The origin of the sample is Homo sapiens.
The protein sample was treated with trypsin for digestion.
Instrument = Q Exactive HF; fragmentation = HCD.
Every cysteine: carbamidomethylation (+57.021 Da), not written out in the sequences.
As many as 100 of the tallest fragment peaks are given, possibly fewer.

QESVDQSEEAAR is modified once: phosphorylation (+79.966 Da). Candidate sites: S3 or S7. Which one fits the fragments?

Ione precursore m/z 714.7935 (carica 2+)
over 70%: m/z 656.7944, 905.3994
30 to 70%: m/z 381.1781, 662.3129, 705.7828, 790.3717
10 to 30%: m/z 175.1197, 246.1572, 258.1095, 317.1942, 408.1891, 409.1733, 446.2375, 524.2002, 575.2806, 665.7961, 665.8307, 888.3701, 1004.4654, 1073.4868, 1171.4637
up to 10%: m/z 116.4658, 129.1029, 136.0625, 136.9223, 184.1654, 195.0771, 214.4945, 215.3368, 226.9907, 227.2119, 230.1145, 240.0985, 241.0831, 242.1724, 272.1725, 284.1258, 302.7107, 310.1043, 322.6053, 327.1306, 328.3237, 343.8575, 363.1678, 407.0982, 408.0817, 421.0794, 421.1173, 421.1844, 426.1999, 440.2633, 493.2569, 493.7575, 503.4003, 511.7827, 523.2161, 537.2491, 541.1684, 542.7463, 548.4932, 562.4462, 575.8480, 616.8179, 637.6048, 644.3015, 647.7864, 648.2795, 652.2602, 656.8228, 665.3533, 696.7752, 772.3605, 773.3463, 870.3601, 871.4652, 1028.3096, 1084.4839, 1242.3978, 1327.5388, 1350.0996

There is a fit between y6 at 662.3129, y7 at 790.3717 and y8 at 905.3994 and S3, and none between y6 at 662.3129, y7 at 790.3717 and y8 at 905.3994 and S7. The site is S3, that is, QES[Phospho]VDQSEEAAR.

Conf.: good, 90%
Annotated peaks:
175.1197,y1
230.1145,a2
240.0985,b2-H2O
241.0831,b2-NH3
246.1572,y2
258.1095,b2
317.1942,y3
327.1306,b3-H3PO4
407.0982,b3-H2O
408.0817,b3-NH3
426.1999,b4-H3PO4
446.2375,y4
537.2491,y10-H3PO4++
575.2806,y5
644.3015,y6-H2O
662.3129,y6
665.7961,parent-H3PO4++
705.7828,parent-H2O++
772.3605,y7-H2O
773.3463,y7-NH3
790.3717,y7
888.3701,y8-NH3
905.3994,y8
1004.4654,y9
1073.4868,y10-H3PO4
1171.4637,y10